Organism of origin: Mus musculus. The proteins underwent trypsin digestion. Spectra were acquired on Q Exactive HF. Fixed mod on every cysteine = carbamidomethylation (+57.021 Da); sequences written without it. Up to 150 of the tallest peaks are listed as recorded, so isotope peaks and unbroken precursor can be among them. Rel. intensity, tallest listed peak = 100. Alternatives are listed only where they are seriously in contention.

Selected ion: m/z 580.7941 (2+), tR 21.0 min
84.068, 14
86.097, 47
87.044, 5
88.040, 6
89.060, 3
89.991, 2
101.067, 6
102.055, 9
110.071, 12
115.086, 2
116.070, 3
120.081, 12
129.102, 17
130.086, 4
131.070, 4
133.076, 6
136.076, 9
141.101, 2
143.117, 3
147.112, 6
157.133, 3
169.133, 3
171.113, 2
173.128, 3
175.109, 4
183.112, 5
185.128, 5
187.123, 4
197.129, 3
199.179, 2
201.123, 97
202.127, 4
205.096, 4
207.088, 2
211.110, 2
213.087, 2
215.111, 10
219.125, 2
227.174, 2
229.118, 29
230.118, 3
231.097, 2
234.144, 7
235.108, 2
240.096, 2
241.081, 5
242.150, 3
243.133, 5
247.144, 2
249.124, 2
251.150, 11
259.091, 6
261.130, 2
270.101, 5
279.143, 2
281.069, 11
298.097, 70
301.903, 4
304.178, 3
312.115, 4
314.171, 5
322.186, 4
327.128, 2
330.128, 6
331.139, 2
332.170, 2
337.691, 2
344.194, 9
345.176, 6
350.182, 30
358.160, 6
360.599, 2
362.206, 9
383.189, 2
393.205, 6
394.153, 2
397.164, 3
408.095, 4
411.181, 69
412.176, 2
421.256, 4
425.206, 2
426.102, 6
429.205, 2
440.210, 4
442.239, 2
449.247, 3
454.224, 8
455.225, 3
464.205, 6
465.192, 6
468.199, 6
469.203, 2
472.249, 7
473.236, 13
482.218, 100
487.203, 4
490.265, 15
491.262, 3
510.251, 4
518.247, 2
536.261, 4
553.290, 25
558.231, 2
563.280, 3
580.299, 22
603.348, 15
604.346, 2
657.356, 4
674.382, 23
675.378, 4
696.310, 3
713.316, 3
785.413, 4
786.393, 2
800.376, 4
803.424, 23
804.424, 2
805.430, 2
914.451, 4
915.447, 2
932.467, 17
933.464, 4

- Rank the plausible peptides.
  DLEEALQQSK (99%)

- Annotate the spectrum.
  86.097: imm. L/I | 88.040: a1 | 102.055: imm. E | 129.102: y1-H2O | 130.086: y1-NH3 | 147.112: y1 | 201.123: a2 | 202.127: a2 isotope | 211.110: b2-H2O | 229.118: b2 | 234.144: y2 | 314.171: internal-EAL | 330.128: internal-EEA | 337.691: y6 2+ | 344.194: y3-H2O | 345.176: y3-NH3 | 358.160: b3 | 362.206: y3 | 393.205: y7-H2O 2+ | 472.249: y4-H2O | 473.236: y4-NH3 | 487.203: b4 | 490.265: y4 | 558.231: b5 | 603.348: y5 | 604.346: y5 isotope | 657.356: y6-NH3 | 674.382: y6 | 785.413: y7-H2O | 786.393: y7-NH3 | 803.424: y7 | 804.424: y7 isotope | 805.430: y7 2nd isotope | 914.451: y8-H2O | 915.447: y8-H2O isotope | 932.467: y8 | 933.464: y8 isotope

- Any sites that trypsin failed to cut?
  None.

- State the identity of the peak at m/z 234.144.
  That peak, m/z 234.144, is y2: the last 2 residues (SK), charge 1+.

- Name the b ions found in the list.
  b2, b3, b4 and b5.

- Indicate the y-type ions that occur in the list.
  y1, y2, y3, y4, y5, y6, y7 and y8.